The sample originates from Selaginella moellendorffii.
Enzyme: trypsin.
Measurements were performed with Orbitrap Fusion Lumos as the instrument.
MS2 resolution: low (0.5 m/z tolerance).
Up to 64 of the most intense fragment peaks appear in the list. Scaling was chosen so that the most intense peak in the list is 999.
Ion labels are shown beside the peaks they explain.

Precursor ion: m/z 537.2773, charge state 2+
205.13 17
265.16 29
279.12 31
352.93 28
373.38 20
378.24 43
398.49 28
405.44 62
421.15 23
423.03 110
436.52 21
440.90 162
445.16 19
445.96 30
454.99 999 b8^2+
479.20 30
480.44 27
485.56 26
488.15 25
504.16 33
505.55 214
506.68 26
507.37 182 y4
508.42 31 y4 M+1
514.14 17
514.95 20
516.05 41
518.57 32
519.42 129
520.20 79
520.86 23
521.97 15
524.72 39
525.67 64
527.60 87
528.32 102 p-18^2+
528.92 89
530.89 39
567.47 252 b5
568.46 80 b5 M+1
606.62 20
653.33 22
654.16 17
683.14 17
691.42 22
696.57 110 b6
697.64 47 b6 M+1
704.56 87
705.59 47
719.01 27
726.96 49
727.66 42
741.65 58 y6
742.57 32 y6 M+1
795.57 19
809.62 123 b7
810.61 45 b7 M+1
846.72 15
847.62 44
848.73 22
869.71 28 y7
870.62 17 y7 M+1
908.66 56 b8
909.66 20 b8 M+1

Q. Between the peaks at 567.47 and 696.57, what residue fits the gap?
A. The difference is 129.10, which corresponds to glutamate (E), residue mass 129.04.

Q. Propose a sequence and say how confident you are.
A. GM[Oxidation]KPHELVF
Conf.: 99%